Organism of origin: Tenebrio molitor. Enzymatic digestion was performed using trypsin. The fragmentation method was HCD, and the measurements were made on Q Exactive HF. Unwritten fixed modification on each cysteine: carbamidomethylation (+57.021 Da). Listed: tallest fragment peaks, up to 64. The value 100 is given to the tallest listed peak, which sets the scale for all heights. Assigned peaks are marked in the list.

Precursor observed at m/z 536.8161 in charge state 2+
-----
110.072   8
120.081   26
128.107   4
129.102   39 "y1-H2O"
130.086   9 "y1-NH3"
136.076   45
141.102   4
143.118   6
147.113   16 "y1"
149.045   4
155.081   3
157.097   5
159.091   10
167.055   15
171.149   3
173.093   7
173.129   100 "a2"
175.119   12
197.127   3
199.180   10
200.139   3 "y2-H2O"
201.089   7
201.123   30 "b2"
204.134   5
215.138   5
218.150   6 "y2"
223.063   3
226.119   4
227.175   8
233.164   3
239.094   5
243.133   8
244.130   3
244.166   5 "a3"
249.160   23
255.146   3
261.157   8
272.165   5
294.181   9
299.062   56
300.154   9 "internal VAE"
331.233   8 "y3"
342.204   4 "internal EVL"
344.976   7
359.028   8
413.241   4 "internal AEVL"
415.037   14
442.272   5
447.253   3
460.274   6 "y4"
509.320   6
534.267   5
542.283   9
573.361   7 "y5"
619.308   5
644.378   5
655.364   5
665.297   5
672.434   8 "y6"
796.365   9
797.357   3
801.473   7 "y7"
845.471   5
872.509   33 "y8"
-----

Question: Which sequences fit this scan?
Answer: TVAEVLELAK (99%)

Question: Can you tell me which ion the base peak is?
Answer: At m/z 173.129: a2, corresponding to the first 2 residues (TV), charge 1+, minus CO.